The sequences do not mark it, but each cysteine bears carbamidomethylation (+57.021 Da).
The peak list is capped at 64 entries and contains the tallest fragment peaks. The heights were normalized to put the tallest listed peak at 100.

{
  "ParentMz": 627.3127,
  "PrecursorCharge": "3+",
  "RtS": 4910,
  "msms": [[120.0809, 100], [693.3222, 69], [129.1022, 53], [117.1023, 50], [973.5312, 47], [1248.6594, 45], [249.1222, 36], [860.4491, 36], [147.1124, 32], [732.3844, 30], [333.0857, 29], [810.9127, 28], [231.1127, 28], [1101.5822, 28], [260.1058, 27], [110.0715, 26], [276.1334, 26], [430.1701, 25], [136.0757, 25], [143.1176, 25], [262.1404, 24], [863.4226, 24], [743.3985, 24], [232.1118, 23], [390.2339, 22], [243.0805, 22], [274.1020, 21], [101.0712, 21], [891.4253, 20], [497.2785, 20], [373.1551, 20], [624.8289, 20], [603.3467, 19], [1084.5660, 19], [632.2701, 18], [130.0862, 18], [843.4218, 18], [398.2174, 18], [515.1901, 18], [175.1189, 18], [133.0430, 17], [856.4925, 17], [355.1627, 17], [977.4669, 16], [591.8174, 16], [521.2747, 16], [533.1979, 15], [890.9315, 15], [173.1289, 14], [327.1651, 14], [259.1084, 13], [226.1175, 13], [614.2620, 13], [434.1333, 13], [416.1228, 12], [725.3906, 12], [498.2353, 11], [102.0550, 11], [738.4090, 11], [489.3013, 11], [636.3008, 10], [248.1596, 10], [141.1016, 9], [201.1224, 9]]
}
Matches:
  VCGDTVFQLQENVKDK (99%)
Calculated monoisotopic mass: 1878.9146 Da | Share of listed intensity explained: 58% | Backbone bonds with an ion: 13 of 15 | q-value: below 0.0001 | Source protein: Integrin alpha-7 (Itga7, Q61738) | Protein's organism: Mus musculus | Observed mass: 1878.916 Da | Order taken from the database: G3-T5
Ion assignments:
101.0712: immonium Q
102.0550: immonium E
120.0809: immonium F
129.1022: y1-H2O
130.0862: y1-NH3
133.0430: immonium C(cam)
147.1124: y1
173.1289: internal TV-CO
201.1224: internal TV
232.1118: a2
260.1058: b2
262.1404: y2
274.1020: internal GDT
276.1334: internal FQ
333.0857: internal CGD
390.2339: y3
434.1333: internal CGDT
489.3013: y4
515.1901: b5-H2O
533.1979: b5
603.3467: y5
614.2620: b6-H2O
624.8289: y10^2
632.2701: b6
732.3844: y6
810.9127: y14^2
843.4218: y7-NH3
860.4491: y7
890.9315: y15^2
891.4253: y15^2 iso1
973.5312: y8
1084.5660: y9-NH3
1101.5822: y9
1248.6594: y10

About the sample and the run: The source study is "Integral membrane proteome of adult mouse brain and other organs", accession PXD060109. This sample is of Mus musculus origin. Label-free quantitative proteomics of integral membrane fractions from brain and other organs of adult wild-type mice, used to compare the abundance of calcium transport systems (PMCA, NCX, SERCA) across tissues. There is one run per tissue. Sample details: genotype: wild type; material: bladder; extract: integral membrane fraction (carbonate-extracted); time: adult. Peptides were produced with trypsin as the protease.